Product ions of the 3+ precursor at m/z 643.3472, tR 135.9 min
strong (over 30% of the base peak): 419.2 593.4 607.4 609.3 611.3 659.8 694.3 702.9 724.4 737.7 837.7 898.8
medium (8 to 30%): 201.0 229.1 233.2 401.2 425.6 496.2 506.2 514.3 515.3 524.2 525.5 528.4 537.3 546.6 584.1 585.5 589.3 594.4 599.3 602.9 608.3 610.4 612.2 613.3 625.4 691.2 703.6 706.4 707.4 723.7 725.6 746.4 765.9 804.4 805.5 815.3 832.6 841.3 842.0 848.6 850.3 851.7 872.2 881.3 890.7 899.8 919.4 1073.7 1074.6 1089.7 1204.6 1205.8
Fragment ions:
611.3 y6+
659.8 b12++
724.4 y7+
737.7 b14-H2O++
702.9 b13++
898.8 b17++
609.3 b6-H2O+
419.2 y4-H2O+
524.2 y5+
706.4 y7-H2O+
537.3 b10-H2O++
746.4 b14++
496.2 b5-H2O+
848.6 b16++
514.3 b5+
401.2 b4+
725.6 y7+ iso1
765.9 b15-H2O++
612.2 y6+ iso1
229.1 b2+
506.2 y5-H2O+
599.3 a6+
233.2 y2+
1204.6 b11+
919.4 b8+
602.9 b11++
610.4 b6-H2O+ iso1
What it could be:
* DLATILYETALLSSGFTL, 0.99
Mods: none
Chemical formula: C89H142N18O29
Monoisotopic mass: 1927.0190 Da
Mass error: +0.4 ppm
Explained intensity: 51%
Bonds covered: 10 of 17
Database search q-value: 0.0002
Taxon: Schizosaccharomyces pombe
Order taken from the database: D1-L2, A3-T4, L6-E8, T9-L11, G15-F16

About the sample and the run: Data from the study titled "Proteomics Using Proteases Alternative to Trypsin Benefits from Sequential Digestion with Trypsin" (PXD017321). Taxon: Schizosaccharomyces pombe OY26. Conditions of this sample: strain: oy26; material: whole cell lysate; extract: in-gel digest with AspN. Cleaved with Asp-N. Note that the data were acquired on LTQ Orbitrap Elite with CID fragmentation. Fragment m/z values are accurate only to about 0.5.